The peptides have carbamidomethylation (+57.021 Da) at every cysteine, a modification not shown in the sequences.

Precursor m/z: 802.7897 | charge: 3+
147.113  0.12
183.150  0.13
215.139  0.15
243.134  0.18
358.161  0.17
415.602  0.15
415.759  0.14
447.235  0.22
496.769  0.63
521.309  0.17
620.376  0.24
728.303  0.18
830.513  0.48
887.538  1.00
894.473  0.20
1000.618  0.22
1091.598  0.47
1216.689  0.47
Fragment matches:
y(1) +K	147.113
y(4) +QFV	521.309
y(5) +V	620.376
y(7) +PI	830.513
y(7)++	415.759
y(8) +G	887.538
y(9) +L	1000.618
y(11) +SE	1216.689
b(9)++	496.769
b(10) +V	1091.598
int. EL-CO	215.139
int. EL	243.134
Leading candidate: VPFIHVGNQVVSELGPIVQFVK
ID confidence: fairly high, 90%
Modifications: none
Elemental formula: C114H180N28O29
Calculated mass: 2405.3471 Da
Explained intensity: 80%
Bond coverage: 9 of 21
Protein match: Metaxin-2 (Mtx2, O88441)
Location: 72-93
Observed mass: 2405.347 Da

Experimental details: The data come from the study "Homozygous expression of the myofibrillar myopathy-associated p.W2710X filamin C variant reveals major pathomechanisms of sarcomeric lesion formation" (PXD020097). Organism(s): Mus musculus. Sample conditions: material: soleus muscle fiber sarcoplasm, laser-microdissected; extract: tryptic digest. Digestion was done with trypsin. Data were collected on Q Exactive.